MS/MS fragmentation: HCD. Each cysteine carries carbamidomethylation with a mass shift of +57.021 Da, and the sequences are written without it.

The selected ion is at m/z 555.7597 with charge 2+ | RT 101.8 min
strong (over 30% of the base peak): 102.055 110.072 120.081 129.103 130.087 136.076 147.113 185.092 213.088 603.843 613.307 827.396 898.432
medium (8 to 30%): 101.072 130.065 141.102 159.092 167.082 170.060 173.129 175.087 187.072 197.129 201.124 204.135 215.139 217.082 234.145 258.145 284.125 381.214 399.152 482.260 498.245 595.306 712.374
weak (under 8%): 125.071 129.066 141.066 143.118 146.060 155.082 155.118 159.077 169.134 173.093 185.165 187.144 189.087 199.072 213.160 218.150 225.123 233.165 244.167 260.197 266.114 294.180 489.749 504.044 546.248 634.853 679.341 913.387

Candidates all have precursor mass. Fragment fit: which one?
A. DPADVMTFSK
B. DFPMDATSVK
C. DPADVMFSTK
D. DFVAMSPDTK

Answer: A

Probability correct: 99%
Labelled peaks: {"y1": 147.113, "y2": 234.145, "y3": 381.214, "y4": 482.260, "y5": 613.307, "y6": 712.374, "y7": 827.396, "y8": 898.432, "y9(2+)": 498.245, "b2": 213.088, "b3": 284.125, "b4": 399.152, "y1-H2O": 129.103, "y1-NH3": 130.087, "b3-H2O": 266.114, "a2": 185.092, "int. AD-CO": 159.077, "int. AD": 187.072, "imm F": 120.081}